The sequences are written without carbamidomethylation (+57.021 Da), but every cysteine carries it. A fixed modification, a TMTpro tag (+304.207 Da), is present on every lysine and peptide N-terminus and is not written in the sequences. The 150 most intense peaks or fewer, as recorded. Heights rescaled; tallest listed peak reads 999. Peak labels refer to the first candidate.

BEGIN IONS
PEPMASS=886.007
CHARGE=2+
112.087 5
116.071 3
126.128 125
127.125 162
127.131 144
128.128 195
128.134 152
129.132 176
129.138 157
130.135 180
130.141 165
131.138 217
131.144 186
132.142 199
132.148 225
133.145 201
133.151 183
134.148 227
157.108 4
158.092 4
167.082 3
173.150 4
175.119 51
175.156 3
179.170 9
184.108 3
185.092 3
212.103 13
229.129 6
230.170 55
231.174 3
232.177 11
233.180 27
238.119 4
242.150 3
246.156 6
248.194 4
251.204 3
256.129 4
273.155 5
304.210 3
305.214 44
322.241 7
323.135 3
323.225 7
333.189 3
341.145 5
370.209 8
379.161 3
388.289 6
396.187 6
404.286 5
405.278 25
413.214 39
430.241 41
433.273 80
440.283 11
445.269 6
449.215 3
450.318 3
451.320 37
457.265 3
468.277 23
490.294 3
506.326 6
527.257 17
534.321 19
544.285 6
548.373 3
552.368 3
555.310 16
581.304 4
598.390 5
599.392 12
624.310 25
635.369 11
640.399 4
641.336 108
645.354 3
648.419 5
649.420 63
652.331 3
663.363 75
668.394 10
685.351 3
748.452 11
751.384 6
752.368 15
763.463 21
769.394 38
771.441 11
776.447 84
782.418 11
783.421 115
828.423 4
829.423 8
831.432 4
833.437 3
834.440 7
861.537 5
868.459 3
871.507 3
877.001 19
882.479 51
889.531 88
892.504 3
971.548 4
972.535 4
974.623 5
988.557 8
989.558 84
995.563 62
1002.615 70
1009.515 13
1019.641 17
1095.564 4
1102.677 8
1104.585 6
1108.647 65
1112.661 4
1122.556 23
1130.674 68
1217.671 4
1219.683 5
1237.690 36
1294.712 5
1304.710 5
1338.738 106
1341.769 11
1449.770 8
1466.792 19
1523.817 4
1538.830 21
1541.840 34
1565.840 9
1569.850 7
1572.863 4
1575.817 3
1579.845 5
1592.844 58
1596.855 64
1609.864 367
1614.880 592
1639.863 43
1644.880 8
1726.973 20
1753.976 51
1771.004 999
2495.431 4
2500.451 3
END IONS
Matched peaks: 1771.004 -> precursor, 134.148 -> reporter ion, 132.148 -> reporter ion, 131.138 -> reporter ion, 133.145 -> reporter ion, 132.142 -> reporter ion, 128.128 -> reporter ion, 131.144 -> reporter ion, 133.151 -> reporter ion, 130.135 -> reporter ion, 129.132 -> reporter ion, 130.141 -> reporter ion, 127.125 -> reporter ion, 129.138 -> reporter ion, 128.134 -> reporter ion, 127.131 -> reporter ion, 126.128 -> reporter ion, 641.336 -> y_6, 1338.738 -> y_12, 889.531 -> b_5, 776.447 -> b_4, 433.273 -> b_1, 663.363 -> b_3, 1002.615 -> b_6, 1130.674 -> b_7, 1108.647 -> y_10, 995.563 -> y_9, 882.479 -> y_8, 175.119 -> y_1, 305.214 -> cleaved tag, 430.241 -> y_4, 413.214 -> y_4-NH3, 769.394 -> y_7, 1237.690 -> y_11, 405.278 -> a_1, 624.310 -> y_6-NH3, 534.321 -> b_2, 877.001 -> precursor-H2O++, 527.257 -> y_5-NH3, 752.368 -> y_7-NH3, 1341.769 -> b_9, 635.369 -> a_3, 748.452 -> a_4, 1102.677 -> a_7, 506.326 -> a_2, 396.187 -> PNPS internal, 544.285 -> y_5, 246.156 -> y_2, 751.384 -> y_7-H2O, 229.129 -> y_2-NH3, 861.537 -> a_5, 1219.683 -> y_11-H2O, 112.087 -> imm. R-NH3, 974.623 -> a_6, 1112.661 -> b_7-H2O, 158.092 -> y_1-NH3, 256.129 -> PSA internal, 238.119 -> PSA-H2O internal, 157.108 -> y_1-H2O, 645.354 -> b_3-H2O, 333.189 -> y_3, 457.265 -> TEIL internal
Proposed peptide: QTEILLQPNPSAR
Estimated probability: 99%
Modified residues: only the fixed ones
Elemental formula: C71[13C]7H132N20[15N]2O24
Matched intensity: 71%
Bonds covered: 12 of 12
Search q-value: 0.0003
Protein match: Endophilin-B2 (SH3GLB2, A0A9F5IJF2)
Location: 88-100
Observed mass: 1769.999 Da
Order not fixed by the main ion series: none

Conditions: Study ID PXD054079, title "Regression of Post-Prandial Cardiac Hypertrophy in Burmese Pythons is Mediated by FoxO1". In terms of species, the sample is from Python bivittatus. The sample: material: heart ventricle tissue; mixed: pooled feeding timepoints (TMT multiplex). Proteolysis was carried out with trypsin. The instrument in this experiment was Q Exactive HF-X. Note that fragments of known charge are reported as if singly charged.